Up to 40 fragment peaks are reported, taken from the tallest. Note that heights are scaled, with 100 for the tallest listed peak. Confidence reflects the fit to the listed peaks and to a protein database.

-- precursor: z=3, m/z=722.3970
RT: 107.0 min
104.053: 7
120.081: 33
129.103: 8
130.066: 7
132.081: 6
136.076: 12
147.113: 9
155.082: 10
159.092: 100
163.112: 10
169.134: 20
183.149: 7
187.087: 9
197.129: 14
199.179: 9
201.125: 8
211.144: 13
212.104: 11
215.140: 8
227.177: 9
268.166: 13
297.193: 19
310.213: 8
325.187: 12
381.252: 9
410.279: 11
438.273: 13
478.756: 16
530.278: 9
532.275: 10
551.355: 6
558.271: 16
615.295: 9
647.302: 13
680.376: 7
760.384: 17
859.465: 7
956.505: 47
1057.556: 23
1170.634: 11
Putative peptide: [Gln->pyro-Glu]-QFLWGPGLLITPVLDQGAEK (0.99)
Chemical formula: C103H157N23O28 | Cleavages seen: 9 of 19 | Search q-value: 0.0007 | From protein: Sucrase-isomaltase, intestinal (Mgam, A0A571BF69) | Organism: Mus musculus | Neutral mass: 2164.169 Da | Stretches of unproven order: Q1-W4, P6-L9, P12-V13, Q16-E19
Peak labels:
147.11 y1+
532.28 y5+
647.30 y6+
760.38 y7+
956.51 y9+
478.76 y9++
1057.56 y10+
1170.63 y11+
558.27 b4+
615.30 b5+
129.10 y1-H2O+
130.07 y2-NH3++
530.28 a4+
155.08 internal-GP
169.13 internal-PV-CO
197.13 internal-PV
199.18 internal-LL-CO
212.10 internal-GPG
215.14 internal-IT
227.18 internal-LL
268.17 internal-PGL
310.21 internal-PVL
325.19 internal-GPGL
381.25 internal-PGLL
120.08 immonium F
159.09 immonium W

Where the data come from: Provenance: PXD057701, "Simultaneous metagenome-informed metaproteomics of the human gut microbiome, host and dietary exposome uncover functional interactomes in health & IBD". Organisms in this study: Homo sapiens and Mus musculus. enzyme=trypsin. These are HCD spectra.